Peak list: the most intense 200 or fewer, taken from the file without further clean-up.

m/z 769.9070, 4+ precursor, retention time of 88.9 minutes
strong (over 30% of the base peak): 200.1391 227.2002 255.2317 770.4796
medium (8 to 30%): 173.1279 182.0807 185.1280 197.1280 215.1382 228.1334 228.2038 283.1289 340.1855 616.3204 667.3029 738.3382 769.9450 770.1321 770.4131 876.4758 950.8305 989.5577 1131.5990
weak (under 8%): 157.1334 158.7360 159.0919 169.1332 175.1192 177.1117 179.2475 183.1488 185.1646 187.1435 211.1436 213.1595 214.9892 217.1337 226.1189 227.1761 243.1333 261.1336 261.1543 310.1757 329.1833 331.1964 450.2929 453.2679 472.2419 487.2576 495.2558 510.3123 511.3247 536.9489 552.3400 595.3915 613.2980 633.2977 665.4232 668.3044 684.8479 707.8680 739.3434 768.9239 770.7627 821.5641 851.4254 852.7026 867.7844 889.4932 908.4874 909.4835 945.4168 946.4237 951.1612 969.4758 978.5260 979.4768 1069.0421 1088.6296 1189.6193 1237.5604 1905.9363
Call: NITDALAKLSLEEITKVEEQLAGDGQYK (confidence 90%)
Elemental formula: C134H222N34O48 | Theoretical neutral mass: 3075.5976 Da | Error: +0.4 ppm | Matched intensity: 18% | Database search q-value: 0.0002 | From protein: Glycine--tRNA ligase (GlyRS, Q9VUK8) | Location: 546-573 | Organism: Drosophila melanogaster
Fragment ions: y2 +YK (310.18) | y4 +GQ (495.26) | y6 +GD (667.30) | y7 +A (738.34) | y8 +L (851.43) | y9 +Q (979.48) | y11 +EE (1237.56) | y19++ (1069.04) | y21++ +KL (1189.62) | b2 +NI (228.13) | b3 +T (329.18) | a2 (200.14) | y6 isotope (668.30) | y7 isotope (739.34)

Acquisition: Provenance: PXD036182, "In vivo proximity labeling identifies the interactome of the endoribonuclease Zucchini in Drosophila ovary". The sample material stems from Drosophila melanogaster. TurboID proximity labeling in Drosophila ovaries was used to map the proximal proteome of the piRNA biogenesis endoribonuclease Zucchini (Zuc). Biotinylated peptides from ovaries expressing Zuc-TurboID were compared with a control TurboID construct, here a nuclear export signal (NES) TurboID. Sample conditions: material: ovary; genotype: transgenic Zucchini-TurboID; treatment: bait: Zucchini-TurboID; extract: streptavidin-enriched biotinylated peptides. Protease used: trypsin. Instrument and fragmentation method: Orbitrap Eclipse, HCD.